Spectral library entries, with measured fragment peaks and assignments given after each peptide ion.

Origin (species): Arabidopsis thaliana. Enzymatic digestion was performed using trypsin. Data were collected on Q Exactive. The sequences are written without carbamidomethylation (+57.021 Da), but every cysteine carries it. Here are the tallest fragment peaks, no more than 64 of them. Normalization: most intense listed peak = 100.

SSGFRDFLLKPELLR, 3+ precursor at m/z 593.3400
355.066;22.61
441.722;7.77
530.333;3.82 y4
556.308;5.31
572.288;5.31
617.305;4.67
627.386;100.00 y5
638.298;5.47
650.296;8.02 b6
680.863;12.71
695.350;10.13
755.476;19.29 y6
769.377;7.04
774.403;4.60
797.372;11.51 b7
802.469;5.04 y13^2
816.423;13.40
839.420;6.37
851.442;24.26
868.565;8.06 y7
882.428;34.52
910.450;39.31 b8
913.506;13.28
995.535;28.88 a9
1023.529;61.91 b9
1151.617;16.11 b10
Posterior probability: 0.99